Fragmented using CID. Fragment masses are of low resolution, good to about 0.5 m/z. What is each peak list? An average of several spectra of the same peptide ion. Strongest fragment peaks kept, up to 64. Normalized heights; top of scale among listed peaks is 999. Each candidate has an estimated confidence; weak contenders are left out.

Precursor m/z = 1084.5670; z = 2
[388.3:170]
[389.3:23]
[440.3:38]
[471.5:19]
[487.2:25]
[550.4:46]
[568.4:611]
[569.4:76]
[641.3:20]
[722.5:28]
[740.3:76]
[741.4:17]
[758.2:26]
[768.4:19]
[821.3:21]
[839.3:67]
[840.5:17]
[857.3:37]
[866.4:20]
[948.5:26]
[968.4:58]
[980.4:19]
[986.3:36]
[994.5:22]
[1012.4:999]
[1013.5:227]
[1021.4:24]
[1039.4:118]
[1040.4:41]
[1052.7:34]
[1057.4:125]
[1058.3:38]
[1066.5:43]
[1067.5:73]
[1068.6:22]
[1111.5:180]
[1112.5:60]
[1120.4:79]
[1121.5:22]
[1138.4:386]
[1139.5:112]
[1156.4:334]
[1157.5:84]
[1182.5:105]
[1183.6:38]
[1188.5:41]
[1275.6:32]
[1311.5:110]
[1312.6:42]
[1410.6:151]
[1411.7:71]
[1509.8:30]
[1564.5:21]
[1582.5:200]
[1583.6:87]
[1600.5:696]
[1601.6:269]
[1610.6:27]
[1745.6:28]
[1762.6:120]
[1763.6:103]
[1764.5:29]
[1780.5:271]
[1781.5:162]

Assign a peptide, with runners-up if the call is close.
1) GTEAAGATVVEAVPM[+15.9949]SLPPQVK, probability 99%

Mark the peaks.
487.2 is b_6, 568.4 is y_5, 569.4 is y_5+i, 740.3 is b_9-H2O, 741.4 is b_9-H2O+i, 758.2 is b_9, 768.4 is y_7, 839.3 is b_10-H2O, 857.3 is b_10, 968.4 is b_11-H2O, 986.3 is b_11, 994.5 is y_9-H2O, 1012.4 is y_9, 1013.5 is y_9+i, 1039.4 is b_12-H2O, 1040.4 is b_12-H2O+i, 1057.4 is b_12, 1058.3 is b_12+i, 1111.5 is y_10, 1112.5 is y_10+i, 1138.4 is b_13-H2O, 1139.5 is b_13-H2O+i, 1156.4 is b_13, 1157.5 is b_13+i, 1182.5 is y_11, 1183.6 is y_11+i, 1311.5 is y_12, 1312.6 is y_12+i, 1410.6 is y_13, 1411.7 is y_13+i, 1509.8 is y_14, 1582.5 is b_17-H2O, 1583.6 is b_17-H2O+i, 1600.5 is b_17, 1601.6 is b_17+i, 1610.6 is y_15

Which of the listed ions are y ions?
y5, y7, y9, y10, y11, y12, y13, y14 and y15.

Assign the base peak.
The peak at m/z 1012.4 is y_9: the last 9 residues (PMSLPPQVK), charge 1+.

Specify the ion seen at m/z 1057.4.
The m/z 1057.4 peak is b_12, meaning the first 12 residues (GTEAAGATVVEA), charge 1+.